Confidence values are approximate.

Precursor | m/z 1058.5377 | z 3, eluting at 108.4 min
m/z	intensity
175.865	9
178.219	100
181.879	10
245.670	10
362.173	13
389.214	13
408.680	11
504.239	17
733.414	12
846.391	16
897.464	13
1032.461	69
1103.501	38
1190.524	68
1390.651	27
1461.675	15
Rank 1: EALGGINELK(gg)VFVDLASISAGENDIDVDR
Assignment confidence: 90%
Also possible: none in contention
Modified residues: a diglycine remnant of ubiquitin on K10 | Formula: C136H221N37O50 | Theoretical neutral mass: 3172.5888 Da | Precursor mass error: +0.8 ppm | Share of listed intensity explained: 66% | Source protein: E3 ubiquitin-protein ligase RNF213 (RNF213, Q63HN8) | Species: Homo sapiens
What each peak is: y9 at 1032.461, y11 at 1190.524, y10 at 1103.501, y13 at 1390.651, y4 at 504.239, y7 at 846.391, y14 at 1461.675, b9 at 897.464, y3 at 389.214, FVD internal at 362.173

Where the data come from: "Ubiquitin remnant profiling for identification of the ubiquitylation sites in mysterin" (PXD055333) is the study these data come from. Organism: Homo sapiens. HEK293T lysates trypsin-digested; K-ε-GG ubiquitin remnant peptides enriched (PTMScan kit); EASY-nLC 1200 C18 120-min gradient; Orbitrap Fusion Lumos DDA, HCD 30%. The sample: strain: HEK293T; material: cells; genotype: mysterin ATPase mutant (K2426A/K2775A) overexpression; extract: K-ε-GG ubiquitin remnant peptide enrichment. Enzyme used for proteolysis: trypsin. The spectra come from Orbitrap Fusion Lumos, and fragmentation was by HCD.